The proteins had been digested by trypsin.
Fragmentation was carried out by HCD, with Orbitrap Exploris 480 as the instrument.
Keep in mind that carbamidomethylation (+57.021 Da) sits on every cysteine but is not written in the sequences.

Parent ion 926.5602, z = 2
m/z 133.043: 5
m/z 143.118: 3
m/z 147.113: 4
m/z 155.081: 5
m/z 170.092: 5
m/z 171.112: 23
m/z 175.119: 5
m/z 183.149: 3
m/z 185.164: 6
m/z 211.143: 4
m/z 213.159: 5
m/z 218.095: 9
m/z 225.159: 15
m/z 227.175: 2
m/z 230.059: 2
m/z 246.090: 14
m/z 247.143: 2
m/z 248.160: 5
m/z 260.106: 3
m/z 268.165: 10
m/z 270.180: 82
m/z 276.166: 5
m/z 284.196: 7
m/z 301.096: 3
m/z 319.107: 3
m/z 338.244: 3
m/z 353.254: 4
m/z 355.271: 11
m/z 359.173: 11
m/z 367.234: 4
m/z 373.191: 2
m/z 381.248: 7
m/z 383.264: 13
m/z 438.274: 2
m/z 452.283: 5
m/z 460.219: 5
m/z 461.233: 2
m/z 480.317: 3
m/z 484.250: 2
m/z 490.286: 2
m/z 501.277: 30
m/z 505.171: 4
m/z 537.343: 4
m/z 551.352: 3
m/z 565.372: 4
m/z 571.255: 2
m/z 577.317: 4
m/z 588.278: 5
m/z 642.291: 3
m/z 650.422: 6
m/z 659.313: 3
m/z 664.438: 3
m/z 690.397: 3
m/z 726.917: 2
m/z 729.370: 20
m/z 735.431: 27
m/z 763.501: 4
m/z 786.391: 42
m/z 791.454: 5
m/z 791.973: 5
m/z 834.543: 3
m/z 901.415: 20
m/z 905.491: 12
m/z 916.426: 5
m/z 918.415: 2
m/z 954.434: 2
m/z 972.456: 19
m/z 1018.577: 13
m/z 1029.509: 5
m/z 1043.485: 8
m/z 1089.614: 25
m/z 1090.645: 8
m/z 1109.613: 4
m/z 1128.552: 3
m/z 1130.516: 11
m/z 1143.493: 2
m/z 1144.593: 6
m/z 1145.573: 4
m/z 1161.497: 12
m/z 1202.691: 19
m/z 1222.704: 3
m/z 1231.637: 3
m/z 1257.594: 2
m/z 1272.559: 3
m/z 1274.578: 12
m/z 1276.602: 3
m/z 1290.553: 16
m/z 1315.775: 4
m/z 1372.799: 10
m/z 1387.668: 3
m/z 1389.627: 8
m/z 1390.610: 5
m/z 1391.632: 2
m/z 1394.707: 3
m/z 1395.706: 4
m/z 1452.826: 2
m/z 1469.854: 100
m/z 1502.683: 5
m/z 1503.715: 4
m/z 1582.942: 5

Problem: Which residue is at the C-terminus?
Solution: Lysine, written K.

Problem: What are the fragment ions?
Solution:
143.118 → a(2)
147.113 → y(1)
155.081 → internal-PG
171.112 → b(2)
183.149 → internal-LP-CO
185.164 → internal-VL-CO
211.143 → internal-LP
213.159 → internal-VL
227.175 → internal-LL
248.160 → y(2)
268.165 → internal-LPG
270.180 → b(3)
284.196 → internal-AVL
355.271 → a(4)
367.234 → internal-VLPG
381.248 → internal-AVLP
383.264 → b(4)
452.283 → internal-PGLLA
480.317 → b(5)
490.286 → y(4)
501.277 → y(9)-NH3^2
537.343 → b(6)
565.372 → internal-PGLLAL
577.317 → y(5)
650.422 → b(7)
690.397 → y(6)
726.917 → y(14)-NH3^2
735.431 → y(14)^2
763.501 → b(8)
791.454 → y(7)
791.973 → y(15)^2
834.543 → b(9)
905.491 → y(8)
1018.577 → y(9)
1089.614 → y(10)
1202.691 → y(11)
1315.775 → y(12)
1372.799 → y(13)
1452.826 → y(14)-NH3
1469.854 → y(14)
1582.942 → y(15)

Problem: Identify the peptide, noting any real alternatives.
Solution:
* VAVLPGLLALNTLSEITK [secure]
Probably co-isolated: NMITGAAQMDGAILVCSAADGPMPQTR, 3+, precursor 926.09. Ions: y(1) 175.119, b(2) 246.090, y(2) 276.166, b(3) 359.173, b(4) 460.219, b(6) 588.278, b(7) 659.313, y(6) 729.370, y(7) 786.391, y(8) 901.415, b(9) 918.415, y(9) 972.456, y(10) 1043.485, y(11) 1130.516, b(12) 1161.497, b(13) 1274.578, y(12) 1290.553, b(14) 1387.668, y(13) 1389.627